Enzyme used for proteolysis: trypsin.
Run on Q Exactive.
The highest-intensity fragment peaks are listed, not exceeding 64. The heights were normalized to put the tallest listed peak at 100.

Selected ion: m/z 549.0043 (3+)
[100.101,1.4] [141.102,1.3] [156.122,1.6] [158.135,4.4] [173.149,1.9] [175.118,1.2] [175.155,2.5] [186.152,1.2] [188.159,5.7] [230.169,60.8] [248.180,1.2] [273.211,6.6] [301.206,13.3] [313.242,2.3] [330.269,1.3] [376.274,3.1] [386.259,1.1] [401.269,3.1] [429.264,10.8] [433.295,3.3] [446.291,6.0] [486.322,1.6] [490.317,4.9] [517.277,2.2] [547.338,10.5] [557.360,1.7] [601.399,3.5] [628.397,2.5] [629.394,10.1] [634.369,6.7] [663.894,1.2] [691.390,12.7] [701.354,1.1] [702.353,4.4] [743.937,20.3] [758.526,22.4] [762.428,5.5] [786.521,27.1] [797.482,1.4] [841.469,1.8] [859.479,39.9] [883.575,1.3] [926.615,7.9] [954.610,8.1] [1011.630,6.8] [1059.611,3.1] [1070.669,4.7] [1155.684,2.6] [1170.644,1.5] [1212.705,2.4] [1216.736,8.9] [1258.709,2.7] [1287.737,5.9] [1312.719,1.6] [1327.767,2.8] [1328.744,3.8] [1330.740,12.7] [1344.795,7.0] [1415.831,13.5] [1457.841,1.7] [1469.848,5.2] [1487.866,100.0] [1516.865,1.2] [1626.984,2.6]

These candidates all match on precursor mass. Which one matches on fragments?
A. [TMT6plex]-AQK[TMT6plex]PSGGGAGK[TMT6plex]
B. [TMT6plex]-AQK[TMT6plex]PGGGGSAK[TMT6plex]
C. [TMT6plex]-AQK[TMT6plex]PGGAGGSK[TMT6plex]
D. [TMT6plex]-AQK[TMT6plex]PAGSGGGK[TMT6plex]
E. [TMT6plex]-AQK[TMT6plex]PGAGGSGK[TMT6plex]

D, i.e. [TMT6plex]-AQK[TMT6plex]PAGSGGGK[TMT6plex].

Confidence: firm
Ions assigned: cleaved tag = 230.169, y8 = 859.479, b3 = 786.521, a3 = 758.526, b1 = 301.206, y6 = 691.390, b2 = 429.264, y4 = 547.338, y9 = 1216.736, b5 = 954.610, a5 = 926.615, y10 = 1344.795, b6 = 1011.630, y5 = 634.369, a1 = 273.211, y7 = 762.428, y3 = 490.317, y2 = 433.295, a2 = 401.269, y1 = 376.274, y10-NH3 = 1327.767, b8 = 1155.684, b9 = 1212.705, y8-H2O = 841.469, internal QK[TMT6plex] = 486.322, b4 = 883.575, y10-H2O 2+ = 663.894